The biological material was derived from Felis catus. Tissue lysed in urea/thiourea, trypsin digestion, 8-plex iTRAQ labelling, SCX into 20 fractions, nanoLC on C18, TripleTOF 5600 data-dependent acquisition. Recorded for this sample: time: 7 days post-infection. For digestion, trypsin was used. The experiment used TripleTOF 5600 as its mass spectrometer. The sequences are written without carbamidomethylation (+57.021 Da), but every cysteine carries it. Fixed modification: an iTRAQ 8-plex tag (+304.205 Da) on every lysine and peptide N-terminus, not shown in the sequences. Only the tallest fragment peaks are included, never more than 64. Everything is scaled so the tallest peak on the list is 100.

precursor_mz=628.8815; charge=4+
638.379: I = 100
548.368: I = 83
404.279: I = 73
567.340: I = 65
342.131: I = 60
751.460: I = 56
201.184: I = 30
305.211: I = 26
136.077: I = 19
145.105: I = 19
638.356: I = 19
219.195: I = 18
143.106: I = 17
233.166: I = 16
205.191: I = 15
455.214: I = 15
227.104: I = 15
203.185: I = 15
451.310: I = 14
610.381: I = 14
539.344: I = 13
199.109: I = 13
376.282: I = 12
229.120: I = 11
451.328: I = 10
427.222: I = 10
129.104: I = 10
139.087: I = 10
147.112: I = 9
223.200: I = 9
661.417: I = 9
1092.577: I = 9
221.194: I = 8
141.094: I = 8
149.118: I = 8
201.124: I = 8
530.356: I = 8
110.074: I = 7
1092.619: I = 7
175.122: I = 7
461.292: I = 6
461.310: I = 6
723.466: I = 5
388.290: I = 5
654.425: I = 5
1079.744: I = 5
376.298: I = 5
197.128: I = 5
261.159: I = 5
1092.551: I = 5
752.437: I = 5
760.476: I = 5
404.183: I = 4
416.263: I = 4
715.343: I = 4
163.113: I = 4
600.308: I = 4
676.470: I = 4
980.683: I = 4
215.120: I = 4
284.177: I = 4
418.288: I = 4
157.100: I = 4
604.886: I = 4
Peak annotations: y1 +K at 451.31, y2 +P at 548.37, y4 +VK at 1079.74, y5++ +E at 604.89, y6++ +V at 654.43, b1 +V at 404.28, b2 +Y at 567.34, b3 +A at 638.38, b4 +L at 751.46, b7 +PED at 1092.58, y2-H2O at 530.36, a1 at 376.28, a2 at 539.34, a3 at 610.38, a4 at 723.47, internal-LPED at 455.21, internal-EVK at 661.42, Y immonium at 136.08, intact tag at 305.21
Leading candidate: VYALPEDLVEVKPK
Estimated confidence: 0.99
Precursor mass error: -4.4 ppm | Matched intensity: 54% | Backbone bonds with an ion: 10 of 13 | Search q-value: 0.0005 | From protein: Plastin-3 (PLS3, A0ABI7VY50) | Location: 609-622 | Protein's organism: Felis catus | Residues whose order the peaks leave open: P5-D7, V11-K12